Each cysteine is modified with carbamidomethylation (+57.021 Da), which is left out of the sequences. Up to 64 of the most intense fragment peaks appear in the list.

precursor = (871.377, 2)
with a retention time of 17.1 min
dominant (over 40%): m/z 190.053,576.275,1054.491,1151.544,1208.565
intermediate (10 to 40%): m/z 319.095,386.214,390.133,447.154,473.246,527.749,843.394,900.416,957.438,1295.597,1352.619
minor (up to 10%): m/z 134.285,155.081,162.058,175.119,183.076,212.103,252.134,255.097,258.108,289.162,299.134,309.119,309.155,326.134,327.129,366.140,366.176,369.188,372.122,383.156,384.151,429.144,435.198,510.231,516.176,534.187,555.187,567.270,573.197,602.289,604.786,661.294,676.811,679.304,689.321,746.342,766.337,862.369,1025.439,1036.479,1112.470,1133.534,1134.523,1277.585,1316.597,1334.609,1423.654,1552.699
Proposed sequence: (ac)-M(ox)EAGSGPPGGPGSESPNR [0.99]
Modified residues: acetylation on the N-terminus and oxidation on M1
Formula: C69H108N22O29S
Monoisotopic mass: 1740.7373 Da
Bond coverage: 17 of 17
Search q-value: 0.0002
From protein: IQ motif and SEC7 domain-containing protein 2 (Iqsec2, Q5DU25)
Protein positions: 1-18
Measured neutral mass: 1740.739 Da
Order taken from the database: none
Annotated peaks: y1 = 175.12 | y2 = 289.16 | y3 = 386.21 | y4 = 473.25 | y5 = 602.29 | y6 = 689.32 | y7 = 746.34 | y8 = 843.39 | y9 = 900.42 | y10 = 957.44 | y11 = 1054.49 | y11++ = 527.75 | y12 = 1151.54 | y12++ = 576.28 | y13 = 1208.57 | y13++ = 604.79 | y14 = 1295.60 | y15 = 1352.62 | y15++ = 676.81 | y16 = 1423.65 | y17 = 1552.70 | b1 = 190.05 | b2 = 319.10 | b3 = 390.13 | b4 = 447.15 | b5 = 534.19 | y3-NH3 = 369.19 | y11-H2O = 1036.48 | y12-H2O = 1133.53 | y12-NH3 = 1134.52 | y12-H2O++ = 567.27 | y14-H2O = 1277.59 | y15-H2O = 1334.61 | b2-CH4SO = 255.10 | b3-CH4SO = 326.13 | b3-H2O = 372.12 | b4-CH4SO = 383.16 | b4-H2O = 429.14 | b5-H2O = 516.18 | b6-H2O = 573.20 | a1 = 162.06 | p-H2O++ = 862.37 | int. GP = 155.08 | int. PN = 212.10 | int. GPP = 252.13 | int. EAG = 258.11 | int. SPN = 299.13 | int. GPPG = 309.16 | int. PGGPG = 366.18

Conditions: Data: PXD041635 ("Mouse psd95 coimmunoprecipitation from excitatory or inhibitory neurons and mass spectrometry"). Taxonomy: Mus musculus. The sample: genotype: PSD95-GFP knock-in, Cre in CaMKII excitatory neurons; neuron type: excitatory; extract: GFP nanobody pull-down of PSD95 complexes. The peptides result from digestion with trypsin. Fragment spectra were generated by HCD and measured on LTQ.